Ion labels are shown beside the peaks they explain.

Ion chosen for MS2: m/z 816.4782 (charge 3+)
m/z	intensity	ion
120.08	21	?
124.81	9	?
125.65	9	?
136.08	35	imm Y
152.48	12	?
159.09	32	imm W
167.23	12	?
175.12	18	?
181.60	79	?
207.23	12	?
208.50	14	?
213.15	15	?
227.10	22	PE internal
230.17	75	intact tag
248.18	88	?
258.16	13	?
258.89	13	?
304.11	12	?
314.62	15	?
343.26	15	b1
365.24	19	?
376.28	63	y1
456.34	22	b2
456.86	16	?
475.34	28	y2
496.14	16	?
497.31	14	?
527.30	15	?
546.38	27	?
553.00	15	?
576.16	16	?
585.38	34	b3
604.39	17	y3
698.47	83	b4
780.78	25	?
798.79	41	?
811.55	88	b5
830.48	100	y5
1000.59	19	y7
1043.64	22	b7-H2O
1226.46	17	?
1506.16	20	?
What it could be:
* [TMT6plex]-ILELLYSWTVGLPEEVK[TMT6plex] | high, 99%
Precursor error: -0.1 ppm | Cleavages seen: 10 of 16 | Neutral mass: 2446.413 Da | Order taken from the database: Y6-V10, G11-L12, P13-E14

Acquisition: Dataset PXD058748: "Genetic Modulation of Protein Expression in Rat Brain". In terms of species, the sample is from Rattus norvegicus. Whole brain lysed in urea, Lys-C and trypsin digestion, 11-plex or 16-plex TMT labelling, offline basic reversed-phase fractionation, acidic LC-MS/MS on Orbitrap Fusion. Sample conditions: material: whole brain. enzyme=trypsin. Setup: Orbitrap Fusion, HCD.